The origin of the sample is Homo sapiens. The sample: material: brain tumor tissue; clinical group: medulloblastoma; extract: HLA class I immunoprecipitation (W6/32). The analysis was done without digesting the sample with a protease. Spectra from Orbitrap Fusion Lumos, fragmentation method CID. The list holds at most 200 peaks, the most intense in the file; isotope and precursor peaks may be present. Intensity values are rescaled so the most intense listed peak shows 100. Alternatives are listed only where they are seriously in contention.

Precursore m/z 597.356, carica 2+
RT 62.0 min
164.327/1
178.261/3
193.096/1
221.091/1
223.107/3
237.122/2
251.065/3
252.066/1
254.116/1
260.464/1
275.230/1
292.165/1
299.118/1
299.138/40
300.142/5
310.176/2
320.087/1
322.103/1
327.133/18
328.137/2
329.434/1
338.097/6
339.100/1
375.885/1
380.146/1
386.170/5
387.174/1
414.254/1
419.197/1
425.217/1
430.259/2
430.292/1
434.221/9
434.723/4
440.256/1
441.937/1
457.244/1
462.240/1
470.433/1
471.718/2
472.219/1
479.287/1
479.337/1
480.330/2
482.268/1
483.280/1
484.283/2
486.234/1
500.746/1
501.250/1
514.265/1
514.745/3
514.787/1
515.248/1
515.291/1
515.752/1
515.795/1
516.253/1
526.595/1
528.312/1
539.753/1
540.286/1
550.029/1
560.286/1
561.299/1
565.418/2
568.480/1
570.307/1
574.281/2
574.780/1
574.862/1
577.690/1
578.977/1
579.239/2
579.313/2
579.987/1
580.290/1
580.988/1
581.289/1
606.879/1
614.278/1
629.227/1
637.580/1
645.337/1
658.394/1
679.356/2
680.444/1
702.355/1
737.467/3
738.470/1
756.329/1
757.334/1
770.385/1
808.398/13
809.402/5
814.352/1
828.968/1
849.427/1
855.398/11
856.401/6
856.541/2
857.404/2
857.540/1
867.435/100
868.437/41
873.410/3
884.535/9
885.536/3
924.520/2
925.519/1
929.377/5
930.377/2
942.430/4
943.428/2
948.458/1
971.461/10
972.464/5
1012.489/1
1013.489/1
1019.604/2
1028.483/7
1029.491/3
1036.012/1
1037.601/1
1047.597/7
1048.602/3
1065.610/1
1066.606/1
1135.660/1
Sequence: RLPLISGFYK - fairly high
PTMs: none; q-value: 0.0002; Precursor neutral mass: 1192.697 Da; Residues whose order the peaks leave open: P3-L4, I5-S6
What each peak is: y2 = 310.176 | y3 = 457.244 | y4 = 514.265 | y8 = 924.520 | y9 = 1037.601 | b4 = 480.330 | b6 = 680.444 | b7 = 737.467 | b8 = 884.535 | b9 = 1047.597 | y2-H2O = 292.165 | y9-H2O = 1019.604 | a8 = 856.541 | b7 isotope = 738.470 | a8 isotope = 857.540 | b8 isotope = 885.536 | y8 isotope = 925.519 | b9 isotope = 1048.602
Likely co-fragmented peptide: YYPRVEYGF (2+), giving y2 = 223.107 | b2 = 327.133 | y3 = 386.170 | b4 = 580.290 | y5 = 614.278 | b5 = 679.356 | y6 = 770.385 | b6 = 808.398 | y7 = 867.435 | b7 = 971.461 | b8 = 1028.483